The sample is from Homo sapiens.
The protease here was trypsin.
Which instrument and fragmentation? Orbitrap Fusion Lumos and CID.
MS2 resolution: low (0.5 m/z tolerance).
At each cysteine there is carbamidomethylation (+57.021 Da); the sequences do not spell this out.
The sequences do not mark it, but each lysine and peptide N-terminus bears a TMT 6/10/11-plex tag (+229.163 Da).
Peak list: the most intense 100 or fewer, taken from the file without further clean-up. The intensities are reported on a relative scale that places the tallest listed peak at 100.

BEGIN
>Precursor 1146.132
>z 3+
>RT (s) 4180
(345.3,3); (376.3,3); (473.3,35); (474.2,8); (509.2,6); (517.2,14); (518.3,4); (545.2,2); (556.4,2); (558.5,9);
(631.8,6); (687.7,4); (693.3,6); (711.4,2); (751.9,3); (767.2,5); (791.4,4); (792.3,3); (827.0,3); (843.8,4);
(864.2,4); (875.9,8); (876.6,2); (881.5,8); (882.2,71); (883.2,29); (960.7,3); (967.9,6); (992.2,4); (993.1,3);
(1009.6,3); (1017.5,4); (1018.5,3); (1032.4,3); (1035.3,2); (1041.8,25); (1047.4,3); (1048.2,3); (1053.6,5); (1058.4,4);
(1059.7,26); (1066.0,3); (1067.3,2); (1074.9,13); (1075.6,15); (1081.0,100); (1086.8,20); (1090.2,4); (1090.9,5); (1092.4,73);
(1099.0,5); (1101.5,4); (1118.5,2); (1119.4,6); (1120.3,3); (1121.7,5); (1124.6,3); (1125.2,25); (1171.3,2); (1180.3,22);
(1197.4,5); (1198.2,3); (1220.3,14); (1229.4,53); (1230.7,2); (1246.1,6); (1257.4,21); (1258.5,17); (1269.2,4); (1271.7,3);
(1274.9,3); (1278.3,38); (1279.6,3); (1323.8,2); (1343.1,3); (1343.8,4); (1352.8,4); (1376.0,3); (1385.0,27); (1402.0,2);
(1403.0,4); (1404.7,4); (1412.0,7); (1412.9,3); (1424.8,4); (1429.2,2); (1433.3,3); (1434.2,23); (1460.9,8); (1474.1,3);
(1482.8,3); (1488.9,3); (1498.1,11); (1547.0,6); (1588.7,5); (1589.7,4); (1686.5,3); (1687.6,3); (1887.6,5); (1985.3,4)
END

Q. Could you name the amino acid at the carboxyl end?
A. K (lysine).

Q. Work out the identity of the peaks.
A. 345.3 [b1]; 376.3 [y1]; 473.3 [y2]; 474.2 [y2 13C]; 509.2 [y7-H3PO4++]; 517.2 [b3]; 518.3 [b3 13C]; 556.4 [y3-H3PO4]; 558.5 [y7++]; 693.3 [y4-H3PO4]; 767.2 [b5]; 791.4 [y4]; 827.0 [y12-H3PO4++]; 843.8 [b12++]; 875.9 [y12++]; 882.2 [b6]; 883.2 [b6 13C]; 967.9 [y14-H3PO4++]; 1041.8 [y15-H3PO4++]; 1099.0 [y16-H3PO4++]; 1180.3 [y17-H3PO4++]; 1220.3 [y17-H2O++]; 1229.4 [y17++]; 1257.4 [b9]; 1258.5 [b9 13C]; 1278.3 [y18++]; 1343.1 [b21-H3PO4++]; 1404.7 [b10]; 1588.7 [b12-H3PO4]; 1589.7 [b12-H3PO4 13C]; 1686.5 [b12]; 1687.6 [b12 13C]

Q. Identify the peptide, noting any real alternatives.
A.
1. DGDSYDPYDFS(ph)DTEEEM(ox)PQVHT(ph)PK [confident]